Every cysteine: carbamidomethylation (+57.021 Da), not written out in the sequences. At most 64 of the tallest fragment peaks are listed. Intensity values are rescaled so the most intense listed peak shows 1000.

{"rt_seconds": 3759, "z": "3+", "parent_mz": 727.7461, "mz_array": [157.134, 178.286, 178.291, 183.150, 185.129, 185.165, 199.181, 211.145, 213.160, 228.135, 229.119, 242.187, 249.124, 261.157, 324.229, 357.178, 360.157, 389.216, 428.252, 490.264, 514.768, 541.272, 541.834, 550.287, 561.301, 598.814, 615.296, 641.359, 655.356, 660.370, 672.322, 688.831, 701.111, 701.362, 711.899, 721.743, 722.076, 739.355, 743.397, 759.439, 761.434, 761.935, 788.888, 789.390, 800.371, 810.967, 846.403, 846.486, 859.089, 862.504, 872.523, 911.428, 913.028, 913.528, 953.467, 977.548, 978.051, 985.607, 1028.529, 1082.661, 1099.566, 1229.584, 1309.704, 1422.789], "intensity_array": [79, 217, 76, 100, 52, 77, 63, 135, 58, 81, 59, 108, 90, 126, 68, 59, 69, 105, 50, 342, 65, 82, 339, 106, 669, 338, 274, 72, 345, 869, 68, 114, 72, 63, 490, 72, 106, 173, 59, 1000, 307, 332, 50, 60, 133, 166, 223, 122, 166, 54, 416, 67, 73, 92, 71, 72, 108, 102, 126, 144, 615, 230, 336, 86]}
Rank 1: GAVETAE(+14.02)KLDAPLIVVATQGGK [moderate]
Fragment assignments:
261.157	y3
389.216	y4
490.264	y5
561.301	y6
660.370	y7
759.439	y8
872.523	y9
985.607	y10
1082.661	y11
541.834	y11²⁺
862.504	y17²⁺
913.028	y18²⁺
977.548	y19²⁺
228.135	b3
357.178	b4
672.322	b7
1028.529	b10
514.768	b10²⁺
1099.566	b11
550.287	b11²⁺
598.814	b12²⁺
1309.704	b13
655.356	b13²⁺
1422.789	b14
711.899	b14²⁺
761.434	b15²⁺
810.967	b16²⁺
846.486	b17²⁺
428.252	y9-NH3²⁺
721.743	precursor-H2O³⁺
722.076	precursor-NH3³⁺
183.150	internal-PL-CO
185.165	internal-IV-CO
211.145	internal-PL
213.160	internal-IV
229.119	internal-VE
242.187	internal-KL
324.229	internal-PLI
761.935	b15²⁺ isotope
913.528	y18²⁺ isotope
978.051	y19²⁺ isotope

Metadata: The sample analysed here came from Escherichia coli. The sample: fraction: peptide SEC fraction 7. Peptides were produced with trypsin as the protease. Mass spectrometer: Orbitrap Fusion Lumos. Fragmentation method: HCD.